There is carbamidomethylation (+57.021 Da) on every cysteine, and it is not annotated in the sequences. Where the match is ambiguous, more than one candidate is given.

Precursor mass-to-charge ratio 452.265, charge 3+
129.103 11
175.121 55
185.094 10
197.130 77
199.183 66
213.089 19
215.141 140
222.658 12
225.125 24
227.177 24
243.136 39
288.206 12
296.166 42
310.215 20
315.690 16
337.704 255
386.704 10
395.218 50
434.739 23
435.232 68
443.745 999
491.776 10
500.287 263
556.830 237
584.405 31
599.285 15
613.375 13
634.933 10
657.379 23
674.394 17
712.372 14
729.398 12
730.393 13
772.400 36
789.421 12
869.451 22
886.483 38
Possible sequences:
1. ELLLPDTERIR - 99%
PTMs: none; Molecular formula: C59H103N17O19; Theoretical neutral mass: 1353.7616 Da; Intensity explained: 92%; Backbone bonds with an ion: 9 of 10; Organism: Homo sapiens; Observed mass: 1353.773 Da
Peak identities:
y1	175.121
int PD-CO	185.094
int LL-CO	199.183
int PD	213.089
a2	215.141
y3++	222.658
b2-H2O	225.125
int LL	227.177
b2	243.136
y2	288.206
y5++	337.704
y6-NH3++	386.704
y6++	395.218
y7-H2O++	434.739
y7-NH3++	435.232
y7++	443.745
y8-NH3++	491.776
y8++	500.287
y9++	556.830
int PDTER	599.285
y10++	613.375
y5-NH3	657.379
y5	674.394
int PDTERI	712.372
y6-NH3	772.400
y6	789.421
y7-NH3	869.451
y7	886.483

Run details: The specimen is from Homo sapiens. Protein digestion was performed with trypsin. Fragmentation method: HCD.